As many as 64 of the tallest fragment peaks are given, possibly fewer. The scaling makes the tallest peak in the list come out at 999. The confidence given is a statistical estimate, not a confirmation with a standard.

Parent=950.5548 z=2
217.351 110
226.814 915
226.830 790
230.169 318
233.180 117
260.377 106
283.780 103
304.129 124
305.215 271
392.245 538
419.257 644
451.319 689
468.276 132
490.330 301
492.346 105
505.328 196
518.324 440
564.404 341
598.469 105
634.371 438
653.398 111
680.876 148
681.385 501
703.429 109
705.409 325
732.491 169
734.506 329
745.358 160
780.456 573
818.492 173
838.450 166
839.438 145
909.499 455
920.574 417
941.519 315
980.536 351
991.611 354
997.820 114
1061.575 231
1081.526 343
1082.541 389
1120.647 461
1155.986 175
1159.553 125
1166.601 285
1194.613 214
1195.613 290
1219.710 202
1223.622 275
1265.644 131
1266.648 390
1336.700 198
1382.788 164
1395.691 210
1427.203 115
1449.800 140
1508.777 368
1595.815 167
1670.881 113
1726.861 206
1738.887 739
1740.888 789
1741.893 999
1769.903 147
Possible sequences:
1. (tmtpro)-NVYVEAGEGLLK(tmtpro) (prob. 0.99)
Theoretical neutral mass: 1899.0963 Da
Mass error: -0.6 ppm
Intensity explained: 38%
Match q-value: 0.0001
Residues whose order the peaks leave open: G7-E8
Assigned peaks: tag ion (305.22) | b1 (419.26) | y1 (451.32) | a2 (490.33) | b2 (518.32) | y2 (564.40) | a3 (653.40) | b3 (681.39) | y4 (734.51) | b4 (780.46) | b5 (909.50) | y6 (920.57) | b6 (980.54) | y7 (991.61) | y8 (1120.65) | b8 (1166.60) | y9 (1219.71) | b9 (1223.62) | b10 (1336.70) | y10 (1382.79) | b11 (1449.80)

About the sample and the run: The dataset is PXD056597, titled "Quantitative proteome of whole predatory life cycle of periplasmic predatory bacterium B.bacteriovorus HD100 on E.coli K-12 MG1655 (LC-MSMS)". The sample was taken from Bdellovibrio bacteriovorus HD100. Conditions of this sample: strain: HD100 and K-12 MG1655; material: cell pellet; genotype: wild type; medium: Ca/HEPES buffer. Enzymatic digestion was performed using trypsin. Measured on Orbitrap Fusion Lumos.